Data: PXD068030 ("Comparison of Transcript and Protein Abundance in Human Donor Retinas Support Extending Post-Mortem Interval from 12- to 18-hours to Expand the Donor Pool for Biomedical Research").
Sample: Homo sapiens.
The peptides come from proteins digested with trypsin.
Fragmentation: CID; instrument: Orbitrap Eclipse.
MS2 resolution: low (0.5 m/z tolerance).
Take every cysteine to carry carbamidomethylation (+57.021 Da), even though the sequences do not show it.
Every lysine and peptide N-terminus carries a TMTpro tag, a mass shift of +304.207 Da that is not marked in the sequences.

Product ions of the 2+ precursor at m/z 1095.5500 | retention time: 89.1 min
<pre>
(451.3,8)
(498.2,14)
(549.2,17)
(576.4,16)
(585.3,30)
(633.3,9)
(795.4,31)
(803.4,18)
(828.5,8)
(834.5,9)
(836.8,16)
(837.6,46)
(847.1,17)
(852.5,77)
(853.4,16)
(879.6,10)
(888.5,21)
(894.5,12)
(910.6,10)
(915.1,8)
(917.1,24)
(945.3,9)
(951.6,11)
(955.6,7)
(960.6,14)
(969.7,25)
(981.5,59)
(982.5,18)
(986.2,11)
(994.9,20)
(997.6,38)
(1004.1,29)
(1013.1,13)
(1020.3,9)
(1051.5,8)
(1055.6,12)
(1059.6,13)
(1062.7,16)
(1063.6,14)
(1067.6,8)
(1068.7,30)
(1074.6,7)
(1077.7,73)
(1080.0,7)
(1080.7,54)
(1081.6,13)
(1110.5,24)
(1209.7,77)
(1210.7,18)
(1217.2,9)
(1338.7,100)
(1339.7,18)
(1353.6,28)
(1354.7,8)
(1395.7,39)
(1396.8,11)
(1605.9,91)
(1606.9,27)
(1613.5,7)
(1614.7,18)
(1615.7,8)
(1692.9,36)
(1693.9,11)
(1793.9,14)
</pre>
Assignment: GTLGGFGSVEEGPLSTGSSF, secure, 99%
PTMs: only the fixed ones
Chemical formula: C90[13C]7H149N21[15N]2O34
Monoisotopic mass: 2189.0813 Da
Precursor error: +1.9 ppm
Explained intensity: 62%
Cleavages seen: 10 of 19
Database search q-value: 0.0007
Protein: 17S U2 SnRNP complex component HTATSF1 (HTATSF1, O43719)
Peptide ends: one end was not made by the enzyme
Residues whose order the peaks leave open: G1-L3, G5-F6, S8-V9, P13-L14, G17-F20
Fragment assignments:
498.2  y5
585.3  y6
795.4  y8
852.5  y9
1110.5  y11
1353.6  y14
1614.7  y17
576.4  b3
633.3  b4
837.6  b6
894.5  b7
1080.7  b9
1338.7  b11
1395.7  b12
1605.9  b14
1692.9  b15
1793.9  b16
834.5  y9-H2O
1062.7  b9-H2O
981.5  y10 or b8
1209.7  y12 or b10
853.4  y9 iso1
1081.6  b9 iso1
1339.7  b11 iso1
1354.7  y14 iso1
1396.8  b12 iso1
1606.9  b14 iso1
1615.7  y17 iso1
1693.9  b15 iso1